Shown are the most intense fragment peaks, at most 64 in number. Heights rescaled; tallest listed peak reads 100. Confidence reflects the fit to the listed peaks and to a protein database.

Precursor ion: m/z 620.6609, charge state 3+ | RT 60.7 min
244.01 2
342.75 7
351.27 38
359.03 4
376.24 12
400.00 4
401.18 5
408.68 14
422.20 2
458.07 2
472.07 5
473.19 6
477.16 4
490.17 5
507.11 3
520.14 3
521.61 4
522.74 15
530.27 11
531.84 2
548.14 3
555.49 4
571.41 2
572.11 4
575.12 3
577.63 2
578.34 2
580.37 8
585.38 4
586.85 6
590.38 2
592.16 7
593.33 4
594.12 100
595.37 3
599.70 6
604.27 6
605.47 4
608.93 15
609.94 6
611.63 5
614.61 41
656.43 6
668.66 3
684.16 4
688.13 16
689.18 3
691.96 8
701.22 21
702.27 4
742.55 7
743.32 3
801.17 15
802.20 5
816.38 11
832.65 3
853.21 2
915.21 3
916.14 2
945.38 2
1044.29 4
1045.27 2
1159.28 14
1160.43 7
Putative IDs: {"[TMT6plex]-C[Carbamidomethyl]NAIINEDPNNK[TMT6plex]": 0.99}
PTMs: a TMT 6/10/11-plex tag on the N-terminus, carbamidomethylation on C1 and a TMT 6/10/11-plex tag on K12
Chemical formula: C72[13C]8H132N20[15N]2O26S
Monoisotopic mass: 1858.9613 Da
Cleavages seen: 9 of 11
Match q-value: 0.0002
Protein match: Kinesin-like protein KIF1A (Kif1a, P33173)
Position in protein: 356-367
Organism: Mus musculus
Residues the ladder does not order: C1-A3
Peaks accounted for: 351.27 [y4^2], 359.03 [y1-NH3], 376.24 [y1], 408.68 [y5^2], 458.07 [b6^2], 490.17 [y2], 522.74 [b7^2], 530.27 [y7^2], 575.12 [b3], 580.37 [b8^2], 586.85 [y8^2], 604.27 [y3], 614.61 [p-H2O^3], 688.13 [b4], 689.18 [b4 M+1], 701.22 [y4], 702.27 [y4 M+1], 801.17 [b5], 802.20 [b5 M+1], 816.38 [y5], 915.21 [b6], 916.14 [b6 M+1], 945.38 [y6], 1044.29 [b7], 1045.27 [b7 M+1], 1159.28 [b8], 1160.43 [b8 M+1]

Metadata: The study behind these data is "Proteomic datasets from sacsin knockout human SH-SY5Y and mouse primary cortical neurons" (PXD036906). The specimen is from Mus musculus. Enzyme: trypsin. Acquired with CID fragmentation. Low-resolution MS/MS; allow 0.5 m/z on fragment masses.